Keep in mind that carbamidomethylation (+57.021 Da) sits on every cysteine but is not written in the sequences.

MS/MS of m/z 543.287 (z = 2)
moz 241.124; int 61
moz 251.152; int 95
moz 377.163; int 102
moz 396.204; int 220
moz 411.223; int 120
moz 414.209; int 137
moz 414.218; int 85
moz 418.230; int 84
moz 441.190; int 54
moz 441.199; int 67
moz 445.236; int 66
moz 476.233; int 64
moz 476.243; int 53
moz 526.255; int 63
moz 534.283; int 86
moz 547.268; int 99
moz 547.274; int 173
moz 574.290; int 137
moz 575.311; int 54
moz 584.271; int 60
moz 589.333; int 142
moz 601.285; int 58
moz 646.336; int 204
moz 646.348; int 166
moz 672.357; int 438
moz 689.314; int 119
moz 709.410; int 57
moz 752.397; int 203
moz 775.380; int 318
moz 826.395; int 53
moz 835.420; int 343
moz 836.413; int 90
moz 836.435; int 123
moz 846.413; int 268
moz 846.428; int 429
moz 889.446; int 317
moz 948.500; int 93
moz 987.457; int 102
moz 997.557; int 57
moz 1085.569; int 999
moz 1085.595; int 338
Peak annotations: y3 +DDK (377.163), y4 +V (476.233), y5 +V (575.311), y6 +P (672.357), y7 +Y (835.420), y8 +L (948.500), b2 +HL (251.152), b3 +Y (414.218), b6 +PVV (709.410), b3-H2O (396.204), p-H2O 2+ (534.283), p (1085.569), internal PVVD (411.223), internal PVVDD (526.255)
Candidate peptides:
1. HLYPVVDDK - secure
Theoretical neutral mass: 1084.5553 Da; Share of listed intensity explained: 41%; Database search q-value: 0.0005; Neutral mass: 1084.559 Da; Residues whose order the peaks leave open: D7-K9

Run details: Protease: trypsin. Acquired on timsTOF HT.